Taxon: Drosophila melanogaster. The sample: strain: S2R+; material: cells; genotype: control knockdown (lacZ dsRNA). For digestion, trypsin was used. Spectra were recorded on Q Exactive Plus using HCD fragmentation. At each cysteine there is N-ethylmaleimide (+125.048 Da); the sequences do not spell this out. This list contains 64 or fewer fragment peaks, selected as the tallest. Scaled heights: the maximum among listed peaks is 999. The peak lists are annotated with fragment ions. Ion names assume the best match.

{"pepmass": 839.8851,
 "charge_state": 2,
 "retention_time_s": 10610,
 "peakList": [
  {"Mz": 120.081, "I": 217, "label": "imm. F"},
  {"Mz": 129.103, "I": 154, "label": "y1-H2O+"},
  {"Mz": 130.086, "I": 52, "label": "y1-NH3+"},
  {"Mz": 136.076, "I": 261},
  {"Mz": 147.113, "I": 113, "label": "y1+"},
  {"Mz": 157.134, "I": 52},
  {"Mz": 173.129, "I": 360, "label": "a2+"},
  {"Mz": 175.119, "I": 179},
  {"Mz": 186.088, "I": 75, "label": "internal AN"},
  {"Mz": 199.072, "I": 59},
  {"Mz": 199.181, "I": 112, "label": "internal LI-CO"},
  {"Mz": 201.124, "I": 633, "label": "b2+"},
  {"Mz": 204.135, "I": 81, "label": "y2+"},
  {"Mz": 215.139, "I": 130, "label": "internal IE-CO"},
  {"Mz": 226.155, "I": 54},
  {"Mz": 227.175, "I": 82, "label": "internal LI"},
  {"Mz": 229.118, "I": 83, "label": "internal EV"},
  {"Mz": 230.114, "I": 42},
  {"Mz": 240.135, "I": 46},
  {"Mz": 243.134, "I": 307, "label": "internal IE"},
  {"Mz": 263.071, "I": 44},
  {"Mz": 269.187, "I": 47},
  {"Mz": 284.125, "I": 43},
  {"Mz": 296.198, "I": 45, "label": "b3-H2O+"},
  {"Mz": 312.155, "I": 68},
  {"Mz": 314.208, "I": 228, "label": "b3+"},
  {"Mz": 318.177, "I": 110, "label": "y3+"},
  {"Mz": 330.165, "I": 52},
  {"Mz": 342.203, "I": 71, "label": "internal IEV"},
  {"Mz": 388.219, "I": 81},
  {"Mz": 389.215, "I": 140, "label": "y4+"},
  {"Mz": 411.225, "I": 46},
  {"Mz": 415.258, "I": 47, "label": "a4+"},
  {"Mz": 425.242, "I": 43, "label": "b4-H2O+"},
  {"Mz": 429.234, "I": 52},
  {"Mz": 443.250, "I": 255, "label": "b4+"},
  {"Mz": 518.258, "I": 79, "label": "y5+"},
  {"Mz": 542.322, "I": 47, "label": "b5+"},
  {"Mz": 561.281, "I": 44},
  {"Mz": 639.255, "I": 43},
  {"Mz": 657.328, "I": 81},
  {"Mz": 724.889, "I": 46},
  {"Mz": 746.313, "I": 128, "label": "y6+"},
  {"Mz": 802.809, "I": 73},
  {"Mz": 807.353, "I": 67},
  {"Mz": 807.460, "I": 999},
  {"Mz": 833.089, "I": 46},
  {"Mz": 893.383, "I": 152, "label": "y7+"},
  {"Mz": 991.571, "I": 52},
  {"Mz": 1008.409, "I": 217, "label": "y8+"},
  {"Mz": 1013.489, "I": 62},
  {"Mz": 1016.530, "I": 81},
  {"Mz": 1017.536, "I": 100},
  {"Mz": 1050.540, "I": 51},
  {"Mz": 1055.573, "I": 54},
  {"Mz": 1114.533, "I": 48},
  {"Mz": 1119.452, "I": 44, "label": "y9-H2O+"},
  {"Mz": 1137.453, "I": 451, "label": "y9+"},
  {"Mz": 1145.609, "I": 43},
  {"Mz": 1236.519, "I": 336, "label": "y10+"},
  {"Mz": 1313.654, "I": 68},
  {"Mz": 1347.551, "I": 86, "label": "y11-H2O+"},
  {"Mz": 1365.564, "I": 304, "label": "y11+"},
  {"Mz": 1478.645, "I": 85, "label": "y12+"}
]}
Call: SLIEVEDFCEANGK
Probability: 99%
Close rivals: none close
Chemical formula: C72H111N17O27S; Theoretical neutral mass: 1677.7556 Da; Mass error: +0.0 ppm; Matched intensity: 63%; Bonds covered: 12 of 13; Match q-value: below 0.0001; Organism: Drosophila melanogaster; Neutral mass: 1677.756 Da; Order not fixed by the main ion series: S1-L2